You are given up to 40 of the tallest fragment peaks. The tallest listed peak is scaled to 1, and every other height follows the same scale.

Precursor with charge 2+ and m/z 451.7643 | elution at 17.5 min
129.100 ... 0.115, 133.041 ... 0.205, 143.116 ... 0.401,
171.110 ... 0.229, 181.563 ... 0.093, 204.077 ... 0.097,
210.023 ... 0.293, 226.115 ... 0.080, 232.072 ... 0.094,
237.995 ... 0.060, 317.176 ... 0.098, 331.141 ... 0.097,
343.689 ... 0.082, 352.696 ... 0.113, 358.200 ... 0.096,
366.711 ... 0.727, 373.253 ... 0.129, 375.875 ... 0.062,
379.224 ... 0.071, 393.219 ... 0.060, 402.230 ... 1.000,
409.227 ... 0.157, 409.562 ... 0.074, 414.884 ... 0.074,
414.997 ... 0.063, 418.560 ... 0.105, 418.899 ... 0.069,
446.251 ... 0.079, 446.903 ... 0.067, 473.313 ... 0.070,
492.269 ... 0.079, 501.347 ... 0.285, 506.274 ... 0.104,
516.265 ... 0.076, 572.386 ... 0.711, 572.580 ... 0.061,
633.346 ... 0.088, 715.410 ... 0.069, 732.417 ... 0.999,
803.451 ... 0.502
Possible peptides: {"VAC[Carbamidomethyl]AKRVV": "99%"}
Chemical formula: C38H71N13O10S
Mass error: -3.0 ppm
Share of listed intensity explained: 73%
Backbone bonds with an ion: 7 of 7
Protein's organism: Homo sapiens
Observed mass: 901.514 Da
Order taken from the database: none
Peak labels: y7 2+ at 402.230 | y6 at 732.417 | y6 2+ at 366.711 | y5 at 572.386 | y7 at 803.451 | a2 at 143.116 | y4 at 501.347 | b2 at 171.110 | imm C(cam) at 133.041 | y3 at 373.253 | internal AC[Carbamidomethyl]-CO at 204.077 | b3 at 331.141 | y6-NH3 2+ at 358.200 | internal AC[Carbamidomethyl] at 232.072 | b6 2+ at 343.689 | internal C[Carbamidomethyl]AKR at 516.265 | b7 2+ at 393.219

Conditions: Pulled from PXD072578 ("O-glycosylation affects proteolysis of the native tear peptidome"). Derived from Homo sapiens. Experimental condition: material: tear fluid; extract: endogenous peptides (10 kDa filtrate). The peptides went into the measurement without being digested by a protease. MS/MS on Orbitrap Eclipse, fragmentation by HCD.